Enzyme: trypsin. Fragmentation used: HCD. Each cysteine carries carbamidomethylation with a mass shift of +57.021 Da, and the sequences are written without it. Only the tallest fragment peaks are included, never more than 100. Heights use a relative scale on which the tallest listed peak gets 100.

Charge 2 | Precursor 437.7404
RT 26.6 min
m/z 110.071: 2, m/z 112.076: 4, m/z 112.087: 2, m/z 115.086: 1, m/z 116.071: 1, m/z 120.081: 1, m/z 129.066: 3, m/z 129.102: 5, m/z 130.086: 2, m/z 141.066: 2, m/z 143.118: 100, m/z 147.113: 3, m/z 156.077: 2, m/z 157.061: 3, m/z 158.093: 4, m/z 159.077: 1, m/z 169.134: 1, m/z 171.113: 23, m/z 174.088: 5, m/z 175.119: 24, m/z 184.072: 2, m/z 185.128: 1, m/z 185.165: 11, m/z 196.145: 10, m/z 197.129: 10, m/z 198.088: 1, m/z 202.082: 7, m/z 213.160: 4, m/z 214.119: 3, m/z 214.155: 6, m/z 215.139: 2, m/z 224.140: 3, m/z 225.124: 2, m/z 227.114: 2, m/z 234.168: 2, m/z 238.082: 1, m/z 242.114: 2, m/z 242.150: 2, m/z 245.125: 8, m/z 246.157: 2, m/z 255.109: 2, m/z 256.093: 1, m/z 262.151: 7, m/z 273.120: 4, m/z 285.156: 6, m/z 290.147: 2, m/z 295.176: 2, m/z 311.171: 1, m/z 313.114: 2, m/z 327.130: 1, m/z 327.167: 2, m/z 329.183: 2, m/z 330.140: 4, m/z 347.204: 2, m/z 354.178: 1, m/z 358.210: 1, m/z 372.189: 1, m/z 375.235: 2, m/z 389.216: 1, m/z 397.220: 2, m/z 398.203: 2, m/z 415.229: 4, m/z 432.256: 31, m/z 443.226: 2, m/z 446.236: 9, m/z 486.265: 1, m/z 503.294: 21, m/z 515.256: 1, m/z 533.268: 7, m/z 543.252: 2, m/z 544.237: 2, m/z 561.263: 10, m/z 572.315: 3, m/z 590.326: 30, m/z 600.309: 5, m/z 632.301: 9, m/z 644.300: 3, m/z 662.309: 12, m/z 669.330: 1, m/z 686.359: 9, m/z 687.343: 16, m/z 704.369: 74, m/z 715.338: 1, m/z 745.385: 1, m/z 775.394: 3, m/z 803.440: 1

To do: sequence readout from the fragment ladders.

A neutral mass of 873.466 Da follows from the precursor at m/z 437.7404 with charge 2+.

The y series is read from the C-terminus and starts from water plus a proton (19.018):
y1 175.119: +156.101 = R
y2 262.151: +87.032 = S
y3 375.235: +113.084 = L/I
y4 432.256: +57.021 = G
y5 503.294: +71.038 = A
y6 590.326: +87.032 = S
y7 704.369: +114.043 = N
y8 803.440: +99.071 = V
From the last y ion to the whole peptide (MH+): 71.03 = A

In the b series, reading runs from the N-terminus and begins at a proton (1.007):
b2 171.113: +170.106 = a mass that would fit A + V, or G + L/I
b3 285.156: +114.043 = N
b4 372.189: +87.033 = S
b5 443.226: +71.037 = A

The peptide AVNSAGISR is the match, with a theoretical mass of 873.467 Da. These steps cannot tell L from I.

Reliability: 99%
Fragment assignments:
143.118,a2+
704.369,y7+
432.256,y4+
590.326,y6+
175.119,y1+
171.113,b2+
503.294,y5+
687.343,y7-NH3+
686.359,y7-H2O+
245.125,y2-NH3+
202.082,internal NS
262.151,y2+
285.156,b3+
174.088,internal NS-CO
158.093,y1-NH3+
273.120,internal NSA
330.140,internal NSAG
415.229,y4-NH3+
214.119,internal VN
572.315,y6-H2O+
129.066,internal AG
375.235,y3+
255.109,internal NSA-H2O
329.183,internal SAGI
242.150,internal AGI
184.072,internal NS-H2O
443.226,b5+
141.066,internal SA-H2O
112.087,imm. R-NH3
372.189,b4+
358.210,y3-NH3+
354.178,b4-H2O+
159.077,internal SA
803.440,y8+
486.265,y5-NH3+